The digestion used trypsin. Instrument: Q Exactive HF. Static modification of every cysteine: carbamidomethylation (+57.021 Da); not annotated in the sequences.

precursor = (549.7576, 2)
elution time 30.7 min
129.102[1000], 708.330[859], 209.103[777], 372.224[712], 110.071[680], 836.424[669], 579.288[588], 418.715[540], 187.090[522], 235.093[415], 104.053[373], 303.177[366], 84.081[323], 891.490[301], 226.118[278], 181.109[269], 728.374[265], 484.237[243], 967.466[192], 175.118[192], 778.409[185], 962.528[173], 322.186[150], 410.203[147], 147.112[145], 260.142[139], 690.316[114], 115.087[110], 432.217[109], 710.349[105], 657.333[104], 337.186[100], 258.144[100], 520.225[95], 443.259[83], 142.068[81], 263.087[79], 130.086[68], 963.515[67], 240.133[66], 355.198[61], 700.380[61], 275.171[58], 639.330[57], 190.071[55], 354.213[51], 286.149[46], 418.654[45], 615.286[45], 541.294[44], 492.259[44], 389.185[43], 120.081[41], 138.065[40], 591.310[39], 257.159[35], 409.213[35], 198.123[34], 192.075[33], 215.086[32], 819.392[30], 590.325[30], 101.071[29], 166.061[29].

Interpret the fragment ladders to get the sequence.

At charge 2+, a precursor m/z of 549.7576 gives a neutral mass of 1097.501 Da.

The y-ion series, read from the C-terminus, with a start of 19.018 (water plus a proton):
y1 175.118: +156.100 = R
y2 303.177: +128.059 = Q
y3 432.217: +129.040 = E
y4 579.288: +147.071 = F
y5 708.330: +129.042 = E
y6 836.424: +128.094 = K
y7 967.466: +131.042 = M
What is left from the last y ion to MH+: 131.04 = M

b series, read from the N-terminus, starting from a proton (1.007):
b2 263.087: +262.080 = a gap that could be D + F, or D + M(+15.99), or M + M
b4 520.225: +257.138 = a gap that could be E + K, or R + T

With a calculated mass of 1097.500 Da, MMKEFEQR is the matched peptide.

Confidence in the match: 0.99
Annotation:
imm. K-17	84.081
imm. Q	101.071
imm. M	104.053
imm. F	120.081
y1	175.118
a2	235.093
b2	263.087
y2-17	286.149
y2	303.177
MKE internal	389.185
y6-17^2	410.203
y6^2	418.715
y3	432.217
y7^2	484.237
b4	520.225
y4	579.288
y5-18	690.316
y5	708.330
y6-17	819.392
y6	836.424
y7	967.466
Likely also present: HAISTFAPQK/2 at m/z 550.30, with y1 147.112, b2 209.103, y2 275.171, b3 322.186, y3 372.224, y4 443.259, y5 590.325, b6 657.333, b7 728.374, y7 778.409, y8 891.490, y9 962.528